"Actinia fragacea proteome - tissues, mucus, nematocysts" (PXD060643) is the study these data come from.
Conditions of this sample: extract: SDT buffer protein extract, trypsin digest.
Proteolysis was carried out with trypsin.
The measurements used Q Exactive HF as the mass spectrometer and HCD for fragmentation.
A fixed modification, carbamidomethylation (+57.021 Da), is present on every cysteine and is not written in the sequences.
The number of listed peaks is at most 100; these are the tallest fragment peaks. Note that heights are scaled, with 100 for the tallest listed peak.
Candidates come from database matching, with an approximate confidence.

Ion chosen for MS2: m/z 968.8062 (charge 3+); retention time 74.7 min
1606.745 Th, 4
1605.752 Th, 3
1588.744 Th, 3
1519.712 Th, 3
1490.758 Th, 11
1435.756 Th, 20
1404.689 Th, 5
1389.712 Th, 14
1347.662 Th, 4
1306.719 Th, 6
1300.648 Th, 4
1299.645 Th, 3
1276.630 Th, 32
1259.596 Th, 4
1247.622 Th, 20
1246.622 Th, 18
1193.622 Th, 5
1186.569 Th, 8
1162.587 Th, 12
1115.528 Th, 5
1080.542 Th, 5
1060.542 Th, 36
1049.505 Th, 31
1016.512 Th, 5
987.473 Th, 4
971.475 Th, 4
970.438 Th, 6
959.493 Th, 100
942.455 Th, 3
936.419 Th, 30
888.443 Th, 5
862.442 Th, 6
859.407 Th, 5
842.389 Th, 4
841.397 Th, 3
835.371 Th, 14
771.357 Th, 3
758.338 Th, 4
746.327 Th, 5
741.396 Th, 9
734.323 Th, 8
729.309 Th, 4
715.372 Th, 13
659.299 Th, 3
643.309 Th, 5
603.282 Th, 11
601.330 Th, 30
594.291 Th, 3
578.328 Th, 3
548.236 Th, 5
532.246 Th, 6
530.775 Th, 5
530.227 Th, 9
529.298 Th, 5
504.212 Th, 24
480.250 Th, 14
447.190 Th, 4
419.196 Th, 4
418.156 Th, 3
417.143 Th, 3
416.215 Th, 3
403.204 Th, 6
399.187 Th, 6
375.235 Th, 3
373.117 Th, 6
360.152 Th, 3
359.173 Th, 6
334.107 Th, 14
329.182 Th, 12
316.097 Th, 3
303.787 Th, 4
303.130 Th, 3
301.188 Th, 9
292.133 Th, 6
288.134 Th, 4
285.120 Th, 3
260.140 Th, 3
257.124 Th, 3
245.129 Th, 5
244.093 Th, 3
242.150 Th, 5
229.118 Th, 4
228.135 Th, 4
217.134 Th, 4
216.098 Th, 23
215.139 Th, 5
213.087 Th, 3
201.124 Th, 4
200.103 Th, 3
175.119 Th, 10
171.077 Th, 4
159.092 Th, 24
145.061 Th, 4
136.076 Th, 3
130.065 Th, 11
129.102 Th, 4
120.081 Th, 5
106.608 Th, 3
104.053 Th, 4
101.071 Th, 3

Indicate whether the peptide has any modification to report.
No modifications to list.

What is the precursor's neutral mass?
2903.397 Da; that is (m/z − 1.00728) times 3.

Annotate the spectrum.
175.12 y1 +R | 375.24 y3 +TV | 601.33 y5 +PE | 715.37 y6 +N | 862.44 y7 +F | 959.49 y8 +P | 480.25 y8++ | 1060.54 y9 +T | 530.78 y9++ | 1246.62 y10 +W | 1347.66 y11 +T | 1404.69 y12 +G | 1605.75 y14 +SN | 145.06 b2 +SG | 216.10 b3 +A | 329.18 b4 +I | 416.22 b5 +S | 746.33 b8 +SNE | 859.41 b9 +L | 987.47 b10 +Q | 1115.53 b11 +Q | 1186.57 b12 +A | 1299.65 b13 +L | 1588.74 y14-NH3 | 729.31 b8-NH3 | 841.40 b9-H2O | 842.39 b9-NH3 | 970.44 b10-NH3 | 301.19 a4 | 200.10 int(QA) | 201.12 int(IS) | 217.13 int(PF-CO) | 242.15 int(LQ) | 244.09 int(NE) | 245.13 int(PF) | 257.12 int(QQ) | 260.14 int(TW-CO) | 288.13 int(TW) | 359.17 int(PFN) | 360.15 int(SNGT) | 418.16 int(SSNE) | 101.07 Q immonium | 120.08 F immonium | 159.09 W immonium | 1247.62 y10 isotope | 1300.65 b13 isotope | 1606.75 y14 isotope

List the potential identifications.
SGAISSNELQQALSNGTWTPFNPETVR
Certainty: highly likely, 90%

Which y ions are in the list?
y1, y3, y5, y6, y7, y8, y9, y10, y11, y12 and y14.

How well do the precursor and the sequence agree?
Theoretical m/z 968.8089; mass error -2.8 ppm.

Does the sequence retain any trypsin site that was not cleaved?
No.

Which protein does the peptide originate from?
Programmed cell death protein 6 (LOC116295867, A0A6P8HWF5, Actinia tenebrosa), residues 34 to 60.